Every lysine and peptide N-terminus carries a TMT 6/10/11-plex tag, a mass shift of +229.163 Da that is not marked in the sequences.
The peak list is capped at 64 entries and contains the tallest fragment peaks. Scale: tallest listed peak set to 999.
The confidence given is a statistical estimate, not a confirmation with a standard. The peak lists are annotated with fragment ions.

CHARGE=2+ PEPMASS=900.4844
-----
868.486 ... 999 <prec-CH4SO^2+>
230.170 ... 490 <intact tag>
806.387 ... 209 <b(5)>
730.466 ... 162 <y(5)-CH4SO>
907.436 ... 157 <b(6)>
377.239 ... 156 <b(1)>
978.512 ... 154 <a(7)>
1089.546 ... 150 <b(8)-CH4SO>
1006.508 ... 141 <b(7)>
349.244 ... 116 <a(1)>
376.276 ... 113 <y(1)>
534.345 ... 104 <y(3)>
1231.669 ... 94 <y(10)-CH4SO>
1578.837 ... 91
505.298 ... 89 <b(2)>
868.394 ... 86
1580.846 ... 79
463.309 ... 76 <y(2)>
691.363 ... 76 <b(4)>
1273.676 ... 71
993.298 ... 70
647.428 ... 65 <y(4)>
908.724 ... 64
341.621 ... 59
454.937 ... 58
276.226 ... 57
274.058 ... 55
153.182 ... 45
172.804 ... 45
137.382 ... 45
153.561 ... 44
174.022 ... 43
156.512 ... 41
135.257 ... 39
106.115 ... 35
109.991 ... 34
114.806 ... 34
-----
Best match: FQGEDTVM[+15.9949]IASK - 99%
Mods: oxidation on M8 | Precursor mass error: +0.1 ppm | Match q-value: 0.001 | From protein: Kinesin-like protein (KIF5B, A0A8C0NXA2) | Location: 33-44 | Organism: Canis lupus | Measured neutral mass: 1798.954 Da | Order not shown by the fragments: G3-E4

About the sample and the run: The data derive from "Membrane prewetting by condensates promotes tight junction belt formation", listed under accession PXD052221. Organism(s): Canis lupus familiaris. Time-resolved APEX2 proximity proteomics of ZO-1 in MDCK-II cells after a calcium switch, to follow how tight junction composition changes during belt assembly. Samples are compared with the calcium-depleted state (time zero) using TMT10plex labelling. The sample: strain: MDCK-II. Digest: trypsin. Spectra were acquired on Orbitrap Fusion Lumos.